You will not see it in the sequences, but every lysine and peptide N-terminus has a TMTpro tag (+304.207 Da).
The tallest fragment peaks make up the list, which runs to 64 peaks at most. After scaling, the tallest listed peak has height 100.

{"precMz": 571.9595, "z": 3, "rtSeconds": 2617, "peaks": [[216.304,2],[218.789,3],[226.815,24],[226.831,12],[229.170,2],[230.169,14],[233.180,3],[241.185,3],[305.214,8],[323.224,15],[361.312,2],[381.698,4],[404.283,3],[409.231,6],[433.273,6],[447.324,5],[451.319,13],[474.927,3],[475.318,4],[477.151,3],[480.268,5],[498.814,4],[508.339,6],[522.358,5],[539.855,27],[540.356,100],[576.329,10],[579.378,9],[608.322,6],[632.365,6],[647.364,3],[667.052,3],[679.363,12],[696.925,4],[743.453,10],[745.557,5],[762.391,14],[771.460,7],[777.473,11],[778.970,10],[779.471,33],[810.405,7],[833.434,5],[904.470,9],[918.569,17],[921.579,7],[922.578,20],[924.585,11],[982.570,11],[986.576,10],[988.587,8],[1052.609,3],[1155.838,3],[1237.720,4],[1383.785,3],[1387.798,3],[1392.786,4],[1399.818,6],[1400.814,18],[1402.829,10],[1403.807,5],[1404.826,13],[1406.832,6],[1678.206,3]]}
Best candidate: VGDADAAMAQAPHR (strong)
Elemental formula: C65[13C]7H117N21[15N]2O23S
Monoisotopic mass: 1712.8589 Da
Intensity explained: 15%
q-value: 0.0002
Protein's organism: Bdellovibrio bacteriovorus
Measured neutral mass: 1712.857 Da
Annotation:
whole tag	305.214
b(1)	404.283
y(3)	409.231
y(4)	480.268
b(3)	576.329
y(5)	608.322
b(4)	647.364
y(6)	679.363
b(5)	762.391
y(7)	810.405
b(6)	833.434
b(7)	904.470

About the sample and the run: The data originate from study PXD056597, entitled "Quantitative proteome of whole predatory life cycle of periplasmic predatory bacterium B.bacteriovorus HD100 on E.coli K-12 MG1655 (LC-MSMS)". Taxonomy: Bdellovibrio bacteriovorus HD100. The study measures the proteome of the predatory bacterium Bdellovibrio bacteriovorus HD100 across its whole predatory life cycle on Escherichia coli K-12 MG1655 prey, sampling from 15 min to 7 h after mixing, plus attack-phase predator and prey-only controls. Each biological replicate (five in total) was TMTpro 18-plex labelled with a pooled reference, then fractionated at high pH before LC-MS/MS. enzyme=trypsin. These spectra were measured on Orbitrap Fusion Lumos.